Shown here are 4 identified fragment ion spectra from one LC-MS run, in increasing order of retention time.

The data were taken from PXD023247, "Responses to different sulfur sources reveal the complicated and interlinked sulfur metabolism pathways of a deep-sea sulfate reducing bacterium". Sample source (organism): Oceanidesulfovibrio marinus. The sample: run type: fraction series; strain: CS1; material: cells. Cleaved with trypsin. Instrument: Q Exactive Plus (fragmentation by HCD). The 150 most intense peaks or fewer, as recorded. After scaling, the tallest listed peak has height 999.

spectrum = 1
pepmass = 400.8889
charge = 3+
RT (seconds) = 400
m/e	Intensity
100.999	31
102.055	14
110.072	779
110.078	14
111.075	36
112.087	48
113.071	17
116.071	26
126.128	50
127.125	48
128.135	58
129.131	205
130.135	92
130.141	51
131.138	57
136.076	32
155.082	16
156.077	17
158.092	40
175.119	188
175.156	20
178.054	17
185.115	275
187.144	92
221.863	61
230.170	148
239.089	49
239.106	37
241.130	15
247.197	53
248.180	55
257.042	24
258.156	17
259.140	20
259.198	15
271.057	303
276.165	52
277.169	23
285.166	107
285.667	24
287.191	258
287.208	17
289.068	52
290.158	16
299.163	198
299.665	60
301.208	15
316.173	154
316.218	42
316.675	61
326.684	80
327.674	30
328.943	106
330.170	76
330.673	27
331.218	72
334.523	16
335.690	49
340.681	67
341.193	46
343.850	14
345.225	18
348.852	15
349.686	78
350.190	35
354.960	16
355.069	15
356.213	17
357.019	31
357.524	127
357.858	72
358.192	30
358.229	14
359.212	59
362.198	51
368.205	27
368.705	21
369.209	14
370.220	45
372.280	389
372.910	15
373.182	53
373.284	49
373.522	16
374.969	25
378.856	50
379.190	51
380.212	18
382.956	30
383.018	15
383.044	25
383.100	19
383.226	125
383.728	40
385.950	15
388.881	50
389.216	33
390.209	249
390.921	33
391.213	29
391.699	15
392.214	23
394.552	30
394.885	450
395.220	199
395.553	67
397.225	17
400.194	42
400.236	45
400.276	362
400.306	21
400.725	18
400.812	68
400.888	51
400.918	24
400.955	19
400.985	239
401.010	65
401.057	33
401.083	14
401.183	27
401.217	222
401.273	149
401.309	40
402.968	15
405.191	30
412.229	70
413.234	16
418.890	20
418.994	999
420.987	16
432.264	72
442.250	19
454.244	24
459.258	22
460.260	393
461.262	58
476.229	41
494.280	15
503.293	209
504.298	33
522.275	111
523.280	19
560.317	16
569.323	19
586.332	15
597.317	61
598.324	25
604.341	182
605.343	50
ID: [+229.1629]-TEHTINTR
ID confidence: 99%
Other possibilities: none found
PTMs: a TMT 6/10/11-plex tag on the N-terminus; Calculated monoisotopic mass: 1199.6461 Da; Precursor mass error: -1.1 ppm; Cleavages seen: 7 of 7
Assigned peaks: imm(E) = 102.055, imm(H) = 110.072, imm(H)+i = 111.075, imm(R-NH3) = 112.087, reporter = 126.128, reporter = 127.125, reporter = 128.135, reporter = 129.131, reporter = 130.135, reporter = 130.141, reporter = 131.138, y1-NH3 = 158.092, y1 = 175.119, tag ion = 230.170, y2-H2O = 258.156, y2-NH3 = 259.140, y2 = 276.165, y2+i = 277.169, b3-H2O(2+) = 290.158, b3(2+) = 299.163, b3(2+)+i = 299.665, b1 = 331.218, b4-H2O(2+) = 340.681, b4(2+) = 349.686, b4(2+)+i = 350.190, y6-H2O(2+) = 362.198, y3-NH3 = 373.182, y3 = 390.209, y3+i = 391.213, precursor-H2O(3+) = 394.885, precursor-H2O(3+)+i = 395.220, precursor-H2O(3+)+2i = 395.553, b5-H2O(2+) = 397.225, precursor(3+) = 400.888, a2 = 432.264, b2-H2O = 442.250, b6-H2O(2+) = 454.244, b2 = 460.260, b2+i = 461.262, y4 = 503.293, y4+i = 504.298, a3 = 569.323, y5-H2O = 586.332, b3 = 597.317, b3+i = 598.324, y5 = 604.341, y5+i = 605.343

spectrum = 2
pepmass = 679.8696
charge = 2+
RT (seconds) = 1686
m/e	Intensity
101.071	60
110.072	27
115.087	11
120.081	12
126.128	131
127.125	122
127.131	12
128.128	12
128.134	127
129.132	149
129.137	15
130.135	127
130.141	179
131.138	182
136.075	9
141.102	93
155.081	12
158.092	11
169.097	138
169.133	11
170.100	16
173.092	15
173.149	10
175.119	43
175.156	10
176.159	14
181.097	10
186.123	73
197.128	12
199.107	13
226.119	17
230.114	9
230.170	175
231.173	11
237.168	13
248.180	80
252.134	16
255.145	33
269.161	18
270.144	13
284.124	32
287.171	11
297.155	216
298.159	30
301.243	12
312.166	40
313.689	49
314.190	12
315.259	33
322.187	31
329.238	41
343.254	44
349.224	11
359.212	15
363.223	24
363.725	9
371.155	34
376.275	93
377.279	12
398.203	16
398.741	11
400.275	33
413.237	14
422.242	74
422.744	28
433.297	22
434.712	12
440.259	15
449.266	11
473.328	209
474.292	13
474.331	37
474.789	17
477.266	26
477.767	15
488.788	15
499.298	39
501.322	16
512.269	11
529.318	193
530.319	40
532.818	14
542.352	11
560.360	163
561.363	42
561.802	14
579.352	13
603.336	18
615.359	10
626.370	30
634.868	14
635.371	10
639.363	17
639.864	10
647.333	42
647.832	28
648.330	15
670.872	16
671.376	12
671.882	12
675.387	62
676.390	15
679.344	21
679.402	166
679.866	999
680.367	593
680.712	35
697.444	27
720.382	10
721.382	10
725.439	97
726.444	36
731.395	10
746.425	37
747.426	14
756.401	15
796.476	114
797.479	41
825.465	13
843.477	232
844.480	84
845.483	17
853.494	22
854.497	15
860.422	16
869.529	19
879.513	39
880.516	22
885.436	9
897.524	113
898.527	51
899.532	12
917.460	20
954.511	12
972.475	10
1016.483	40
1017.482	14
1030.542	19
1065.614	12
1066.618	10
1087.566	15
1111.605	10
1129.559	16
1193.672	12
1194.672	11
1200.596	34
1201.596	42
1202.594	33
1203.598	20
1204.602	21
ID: [+229.1629]-IMEQEGLGPR
ID confidence: 90%
Other possibilities: none found
PTMs: a TMT 6/10/11-plex tag on the N-terminus; Calculated monoisotopic mass: 1357.7227 Da; Precursor mass error: +1.4 ppm; Cleavages seen: 9 of 9
Assigned peaks: imm(Q) = 101.071, reporter = 126.128, reporter = 127.125, reporter = 127.131, reporter = 128.128, reporter = 128.134, reporter = 129.132, reporter = 129.137, reporter = 130.135, reporter = 130.141, reporter = 131.138, y1-NH3 = 158.092, y1 = 175.119, tag ion = 230.170, tag ion+i = 231.173, y2-NH3 = 255.145, y3-NH3 = 312.166, a1 = 315.259, b1 = 343.254, y8-NH3(2+) = 434.712, b2 = 474.292, y5 = 499.298, b3 = 603.336, precursor(2+) = 679.866, precursor(2+)+i = 680.367, b4 = 731.395, y7 = 756.401, y8 = 885.436, b6 = 917.460, y9 = 1016.483, y9+i = 1017.482, b7 = 1030.542, b8 = 1087.566
Apparently also in the isolation window: [+229.1629]-VAEPVATPAQPADSPK[+229.1629], 3+, precursor 679.39. Ions: y1 = 376.275, b2 = 400.275, y2 = 473.328, b3 = 529.318, y3 = 560.360, b4 = 626.370, y4 = 675.387, b5 = 725.439, y5 = 746.425, b6 = 796.476, y6 = 843.477, b7 = 897.524, b9 = 1065.614, b10 = 1193.672

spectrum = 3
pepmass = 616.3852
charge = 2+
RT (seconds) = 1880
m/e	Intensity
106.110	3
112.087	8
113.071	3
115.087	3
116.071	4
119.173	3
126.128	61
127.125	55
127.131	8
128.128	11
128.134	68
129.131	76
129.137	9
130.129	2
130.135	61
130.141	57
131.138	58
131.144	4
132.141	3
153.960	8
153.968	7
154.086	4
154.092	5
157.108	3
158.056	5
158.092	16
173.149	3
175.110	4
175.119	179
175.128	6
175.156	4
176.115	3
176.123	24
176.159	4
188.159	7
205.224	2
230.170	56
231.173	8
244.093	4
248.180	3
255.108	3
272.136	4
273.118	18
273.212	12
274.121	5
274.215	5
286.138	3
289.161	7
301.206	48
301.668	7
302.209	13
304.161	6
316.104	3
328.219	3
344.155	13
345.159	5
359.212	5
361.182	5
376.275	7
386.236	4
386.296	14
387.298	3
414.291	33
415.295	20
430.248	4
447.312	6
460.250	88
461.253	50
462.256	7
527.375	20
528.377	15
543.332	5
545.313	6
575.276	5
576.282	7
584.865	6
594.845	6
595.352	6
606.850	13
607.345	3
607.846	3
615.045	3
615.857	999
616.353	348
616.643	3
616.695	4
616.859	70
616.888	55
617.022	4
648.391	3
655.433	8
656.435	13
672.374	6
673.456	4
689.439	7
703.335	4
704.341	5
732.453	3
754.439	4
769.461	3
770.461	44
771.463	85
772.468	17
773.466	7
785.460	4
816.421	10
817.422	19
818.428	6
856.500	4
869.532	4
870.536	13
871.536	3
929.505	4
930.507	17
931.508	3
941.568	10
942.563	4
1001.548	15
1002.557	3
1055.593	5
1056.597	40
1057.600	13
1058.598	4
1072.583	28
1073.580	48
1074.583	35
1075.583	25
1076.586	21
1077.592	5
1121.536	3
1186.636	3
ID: [+229.1629]-ALEEIAK[+229.1629]
ID confidence: 90%
Other possibilities: none found
PTMs: a TMT 6/10/11-plex tag on the N-terminus and a TMT 6/10/11-plex tag on K7; Calculated monoisotopic mass: 1230.7589 Da; Precursor mass error: -2.5 ppm; Cleavages seen: 6 of 6
Assigned peaks: reporter = 126.128, reporter = 127.125, reporter = 127.131, reporter = 128.128, reporter = 128.134, reporter = 129.131, reporter = 129.137, reporter = 130.129, reporter = 130.135, reporter = 130.141, reporter = 131.138, reporter = 131.144, reporter+i = 132.141, tag ion = 230.170, tag ion+i = 231.173, a1 = 273.212, a1+i = 274.215, b1 = 301.206, b1+i = 302.209, y1 = 376.275, a2 = 386.296, a2+i = 387.298, b2 = 414.291, y2 = 447.312, b3 = 543.332, b4 = 672.374, y4 = 689.439, b5 = 785.460, b6 = 856.500
Apparently also in the isolation window: [+229.1629]-AILQDVADR, 2+, precursor 615.36. Ions: y1 = 175.119, y3 = 361.182, y4 = 460.250, b3 = 527.375, y5 = 575.276, b4 = 655.433, y6 = 703.335, b5 = 770.461, y7 = 816.421, b6 = 869.532, y8 = 929.505, b8 = 1055.593

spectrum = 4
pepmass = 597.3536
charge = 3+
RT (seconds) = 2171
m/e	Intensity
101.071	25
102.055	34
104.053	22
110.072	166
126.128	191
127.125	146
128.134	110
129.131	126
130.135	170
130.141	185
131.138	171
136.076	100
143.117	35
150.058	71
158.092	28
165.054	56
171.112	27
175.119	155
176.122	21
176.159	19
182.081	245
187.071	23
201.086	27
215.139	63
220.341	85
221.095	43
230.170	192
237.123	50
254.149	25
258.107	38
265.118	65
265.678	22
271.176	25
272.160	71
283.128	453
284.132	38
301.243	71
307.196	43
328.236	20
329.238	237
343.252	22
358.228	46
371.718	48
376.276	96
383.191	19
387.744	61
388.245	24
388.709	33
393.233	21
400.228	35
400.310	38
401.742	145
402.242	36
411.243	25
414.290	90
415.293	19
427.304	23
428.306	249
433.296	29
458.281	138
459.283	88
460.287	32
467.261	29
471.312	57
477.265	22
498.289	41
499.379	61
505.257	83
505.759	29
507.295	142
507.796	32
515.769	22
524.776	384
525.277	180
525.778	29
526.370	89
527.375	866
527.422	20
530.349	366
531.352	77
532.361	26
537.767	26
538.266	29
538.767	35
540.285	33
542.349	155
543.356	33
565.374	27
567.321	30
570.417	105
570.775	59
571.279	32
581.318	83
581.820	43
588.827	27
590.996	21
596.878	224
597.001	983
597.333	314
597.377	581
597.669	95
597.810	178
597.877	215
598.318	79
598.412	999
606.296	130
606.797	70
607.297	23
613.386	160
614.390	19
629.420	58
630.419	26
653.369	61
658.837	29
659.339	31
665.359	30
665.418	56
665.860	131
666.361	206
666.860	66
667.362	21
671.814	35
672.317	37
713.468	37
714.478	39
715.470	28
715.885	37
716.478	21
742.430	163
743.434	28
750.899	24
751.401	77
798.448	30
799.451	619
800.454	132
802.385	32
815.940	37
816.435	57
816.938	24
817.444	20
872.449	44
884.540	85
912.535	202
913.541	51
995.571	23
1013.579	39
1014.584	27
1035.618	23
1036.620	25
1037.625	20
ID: [+229.1629]-AIPPGHMDLVPGK[+229.1629]
ID confidence: 99%
Other possibilities: none found
PTMs: a TMT 6/10/11-plex tag on the N-terminus and a TMT 6/10/11-plex tag on K13; Calculated monoisotopic mass: 1789.0326 Da; Precursor mass error: +3.6 ppm; Cleavages seen: 9 of 12
Assigned peaks: imm(M) = 104.053, imm(H) = 110.072, reporter = 126.128, reporter = 127.125, reporter = 128.134, reporter = 129.131, reporter = 130.135, reporter = 130.141, reporter = 131.138, tag ion = 230.170, y3(2+) = 265.678, y1 = 376.276, b6(2+) = 401.742, b6(2+)+i = 402.242, b2 = 414.290, b2+i = 415.293, y2 = 433.296, b7(2+) = 467.261, b8-H2O(2+) = 515.769, b8(2+) = 524.776, b8(2+)+i = 525.277, b8(2+)+2i = 525.778, y3 = 530.349, y3+i = 531.352, b9(2+) = 581.318, b9(2+)+i = 581.820, y4 = 629.420, y4+i = 630.419, b5 = 665.418